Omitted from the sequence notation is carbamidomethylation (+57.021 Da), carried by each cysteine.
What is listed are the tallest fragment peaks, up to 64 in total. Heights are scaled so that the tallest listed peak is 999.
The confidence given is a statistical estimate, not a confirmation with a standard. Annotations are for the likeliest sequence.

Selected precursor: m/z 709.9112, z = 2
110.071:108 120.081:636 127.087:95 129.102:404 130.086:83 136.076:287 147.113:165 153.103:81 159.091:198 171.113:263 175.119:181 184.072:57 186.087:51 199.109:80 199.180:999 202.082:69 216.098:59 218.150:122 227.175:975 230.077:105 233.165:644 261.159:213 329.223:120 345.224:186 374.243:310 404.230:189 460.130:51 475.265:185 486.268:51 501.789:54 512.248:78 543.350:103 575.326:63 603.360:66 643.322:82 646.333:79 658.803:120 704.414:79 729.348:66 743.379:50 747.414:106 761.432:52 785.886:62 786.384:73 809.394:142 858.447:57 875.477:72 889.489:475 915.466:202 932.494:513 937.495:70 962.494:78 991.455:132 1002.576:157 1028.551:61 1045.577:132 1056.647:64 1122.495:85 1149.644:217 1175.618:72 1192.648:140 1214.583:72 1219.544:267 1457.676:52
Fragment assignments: 147.113 -> y1 +K, 218.150 -> y2 +A, 404.230 -> y3 +W, 475.265 -> y4 +A, 747.414 -> y6 +TK[+43.0058], 875.477 -> y7 +Q, 932.494 -> y8 +G, 1045.577 -> y9 +I, 1192.648 -> y10 +F, 227.175 -> b2 +II, 374.243 -> b3 +F, 129.102 -> y1-H2O, 130.086 -> y1-NH3, 858.447 -> y7-NH3, 915.466 -> y8-NH3, 1028.551 -> y9-NH3, 1175.618 -> y10-NH3, 199.180 -> a2, 171.113 -> internal-IG, 186.087 -> internal-GQ, 233.165 -> internal-IF-CO, 261.159 -> internal-IF, 120.081 -> imm. F, 159.091 -> imm. W
Candidates:
  IIFIGQTK[+43.0058]AWAK | likely
Measured neutral mass: 1417.808 Da

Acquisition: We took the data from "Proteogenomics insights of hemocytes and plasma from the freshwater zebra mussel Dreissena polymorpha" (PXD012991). The sample was taken from Dreissena polymorpha. Proteins were proteolysed with trypsin. Instrument of acquisition: Q Exactive.